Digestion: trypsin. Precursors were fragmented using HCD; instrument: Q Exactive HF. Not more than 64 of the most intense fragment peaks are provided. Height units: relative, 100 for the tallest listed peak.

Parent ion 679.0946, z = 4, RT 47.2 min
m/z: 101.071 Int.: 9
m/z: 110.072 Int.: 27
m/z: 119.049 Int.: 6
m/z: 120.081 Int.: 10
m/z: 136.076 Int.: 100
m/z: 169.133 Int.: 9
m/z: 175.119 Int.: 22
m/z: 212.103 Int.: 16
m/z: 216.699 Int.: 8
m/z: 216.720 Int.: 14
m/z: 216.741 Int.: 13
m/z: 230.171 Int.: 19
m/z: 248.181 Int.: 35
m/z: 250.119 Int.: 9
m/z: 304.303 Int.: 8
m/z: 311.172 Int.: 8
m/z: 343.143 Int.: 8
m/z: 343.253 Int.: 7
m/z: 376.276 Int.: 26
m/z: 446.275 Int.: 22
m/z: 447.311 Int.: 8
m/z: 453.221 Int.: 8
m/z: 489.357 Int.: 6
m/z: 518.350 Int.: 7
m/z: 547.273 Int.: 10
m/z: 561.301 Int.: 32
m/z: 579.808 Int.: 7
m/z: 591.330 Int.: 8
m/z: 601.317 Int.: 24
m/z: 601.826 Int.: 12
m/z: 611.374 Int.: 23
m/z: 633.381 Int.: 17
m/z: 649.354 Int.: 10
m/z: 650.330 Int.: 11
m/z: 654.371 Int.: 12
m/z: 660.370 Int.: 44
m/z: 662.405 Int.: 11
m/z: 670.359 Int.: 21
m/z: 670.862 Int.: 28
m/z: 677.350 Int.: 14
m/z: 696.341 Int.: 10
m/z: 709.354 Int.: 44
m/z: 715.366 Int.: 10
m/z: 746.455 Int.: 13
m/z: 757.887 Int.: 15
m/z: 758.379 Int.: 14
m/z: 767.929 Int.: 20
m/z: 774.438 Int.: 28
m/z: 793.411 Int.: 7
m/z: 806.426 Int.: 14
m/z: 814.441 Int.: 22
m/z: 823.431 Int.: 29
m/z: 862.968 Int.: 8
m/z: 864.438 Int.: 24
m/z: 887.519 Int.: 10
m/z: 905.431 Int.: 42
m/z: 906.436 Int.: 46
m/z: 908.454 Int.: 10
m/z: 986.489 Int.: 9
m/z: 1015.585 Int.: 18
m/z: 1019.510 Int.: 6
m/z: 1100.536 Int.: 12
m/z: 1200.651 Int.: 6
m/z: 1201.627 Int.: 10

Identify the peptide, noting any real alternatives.
[TMT6plex]-FVDGLM[Oxidation]IHSGDPVNYYVDTAVR
Estimated confidence: high
Alternative assignments: -

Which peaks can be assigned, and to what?
110.072: immonium H, 120.081: immonium F, 136.076: immonium Y, 175.119: y1, 230.171: tag ion, 311.172: int(PVN), 446.275: y4, 561.301: y5, 579.808: b8 2+, 591.330: b3, 660.370: y6, 709.354: b11 2+, 757.887: b12 2+, 823.431: y7, 864.438: b14 2+, 986.489: y8, 1100.536: y9

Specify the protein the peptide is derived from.
Small ribosomal subunit protein uS3 (Rps3, P62909), residues 152 to 173; the same sequence is also encoded elsewhere (other genes: 2).

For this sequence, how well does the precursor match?
The m/z should be 679.0928 in theory, so the error is +2.7 ppm.

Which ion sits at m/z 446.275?
It is y4 at m/z 446.275: the last 4 residues (TAVR), charge 1+.

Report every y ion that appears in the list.
y1, y4, y5, y6, y7, y8 and y9.